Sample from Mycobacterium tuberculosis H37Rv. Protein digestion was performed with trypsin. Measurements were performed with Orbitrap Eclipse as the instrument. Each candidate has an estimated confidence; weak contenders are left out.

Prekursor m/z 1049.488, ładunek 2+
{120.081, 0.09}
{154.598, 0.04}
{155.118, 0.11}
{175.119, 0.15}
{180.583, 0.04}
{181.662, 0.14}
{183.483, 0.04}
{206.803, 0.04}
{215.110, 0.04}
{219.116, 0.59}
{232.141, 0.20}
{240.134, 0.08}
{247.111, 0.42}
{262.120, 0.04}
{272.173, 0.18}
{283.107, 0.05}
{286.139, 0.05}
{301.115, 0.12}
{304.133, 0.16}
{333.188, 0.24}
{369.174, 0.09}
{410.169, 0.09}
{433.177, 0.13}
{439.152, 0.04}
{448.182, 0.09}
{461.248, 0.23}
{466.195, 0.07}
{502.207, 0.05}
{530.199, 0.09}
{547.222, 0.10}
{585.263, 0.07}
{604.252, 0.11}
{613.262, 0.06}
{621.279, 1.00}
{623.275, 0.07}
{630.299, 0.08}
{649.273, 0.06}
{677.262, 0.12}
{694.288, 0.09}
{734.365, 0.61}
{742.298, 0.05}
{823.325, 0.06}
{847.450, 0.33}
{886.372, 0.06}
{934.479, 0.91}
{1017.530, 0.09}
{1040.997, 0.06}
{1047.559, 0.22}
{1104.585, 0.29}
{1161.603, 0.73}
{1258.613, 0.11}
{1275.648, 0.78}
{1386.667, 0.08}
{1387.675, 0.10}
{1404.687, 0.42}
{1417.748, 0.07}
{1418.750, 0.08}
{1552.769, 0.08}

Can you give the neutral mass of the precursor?
Mass (neutral) 2096.961 Da, computed as (m/z − 1.00728) × 2.

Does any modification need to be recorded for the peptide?
Yes, namely oxidation on M1 and carbamidomethylation on C15.

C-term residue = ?
Arginine, symbol R.

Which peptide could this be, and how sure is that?
#1 M[+15.9949]VGENFENGGLSLIC[+57.0215]QTGR, near certain

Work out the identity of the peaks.
y1 175.12
y2 232.14
y3 333.19
y4 461.25
y5 621.28
y6 734.37
y7 847.45
y8 934.48
y9 1047.56
y10 1104.59
y11 1161.60
y12 1275.65
y13 1404.69
b2 247.11
b3 304.13
b4 433.18
b5 547.22
b6 694.29
b7 823.33
y5-17 604.25
y12-17 1258.61
y13-17 1387.68
b3-64 240.13
b5-17 530.20
b6-17 677.26
a2 219.12
internal NF 262.12
internal GEN-18 283.11
internal VGE 286.14
internal GEN 301.12
internal GENF 448.18
immonium F 120.08

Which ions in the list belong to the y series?
y1, y2, y3, y4, y5, y6, y7, y8, y9, y10, y11, y12 and y13.

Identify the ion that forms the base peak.
The ion y5 accounts for m/z 621.279: the last 5 residues (CQTGR), charge 1+.

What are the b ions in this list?
b2, b3, b4, b5, b6 and b7.

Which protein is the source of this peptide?
L-gulono-1,4-lactone dehydrogenase (Rv1771, P9WIT3), residues 240 to 258.